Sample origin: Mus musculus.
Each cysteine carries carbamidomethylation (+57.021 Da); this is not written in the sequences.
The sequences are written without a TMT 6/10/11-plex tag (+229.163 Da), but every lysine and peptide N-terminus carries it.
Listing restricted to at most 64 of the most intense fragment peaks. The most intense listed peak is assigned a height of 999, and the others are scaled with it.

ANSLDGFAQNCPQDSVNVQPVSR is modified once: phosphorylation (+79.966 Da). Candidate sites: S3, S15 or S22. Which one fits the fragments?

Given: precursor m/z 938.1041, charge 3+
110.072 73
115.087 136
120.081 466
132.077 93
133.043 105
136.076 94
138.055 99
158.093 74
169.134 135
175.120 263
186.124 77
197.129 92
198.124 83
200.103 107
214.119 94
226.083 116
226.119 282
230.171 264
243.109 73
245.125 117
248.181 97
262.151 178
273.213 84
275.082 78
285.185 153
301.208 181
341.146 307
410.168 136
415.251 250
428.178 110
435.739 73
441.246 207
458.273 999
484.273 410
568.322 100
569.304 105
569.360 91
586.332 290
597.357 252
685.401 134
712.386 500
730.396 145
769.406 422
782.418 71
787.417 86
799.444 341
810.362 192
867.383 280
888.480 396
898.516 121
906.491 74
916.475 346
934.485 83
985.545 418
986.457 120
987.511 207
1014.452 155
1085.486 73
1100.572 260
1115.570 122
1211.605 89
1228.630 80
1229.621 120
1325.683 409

S3 fits b6 at 867.383, y9 at 985.545 and y12 at 1325.683; the alternative, S15, fails to. A modification at S3 accounts for y4 at 458.273, y9 at 985.545 and y12 at 1325.683, whereas one at S22 does not. S3 is the site: ANS(ph)LDGFAQNCPQDSVNVQPVSR.

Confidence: very high, 99%
Peaks accounted for: 120.081 is immonium F; 133.043 is immonium C(cam); 158.093 is y1-NH3; 169.134 is int PV-CO; 175.120 is y1; 186.124 is int VN-CO; 197.129 is int PV; 198.124 is int PQ-CO; 200.103 is int AQ; 214.119 is int VN; 226.119 is int PQ; 230.171 is tag ion; 243.109 is int QN; 245.125 is y2-NH3; 262.151 is y2; 273.213 is a1; 275.082 is int NC; 301.208 is b1; 341.146 is int PQD; 415.251 is b2; 428.178 is int PQDS; 441.246 is y4-NH3; 458.273 is y4; 484.273 is b3-H3PO4; 568.322 is y5-H2O; 569.304 is y5-NH3; 586.332 is y5; 597.357 is b4-H3PO4; 685.401 is y6; 712.386 is b5-H3PO4; 769.406 is b6-H3PO4; 782.418 is y7-NH3; 799.444 is y7; 810.362 is b5; 867.383 is b6; 898.516 is y8; 916.475 is b7-H3PO4; 985.545 is y9; 986.457 is a7; 987.511 is b8-H3PO4; 1014.452 is b7; 1085.486 is b8; 1100.572 is y10; 1115.570 is b9-H3PO4; 1211.605 is y11-NH3; 1228.630 is y11; 1229.621 is b10-H3PO4; 1325.683 is y12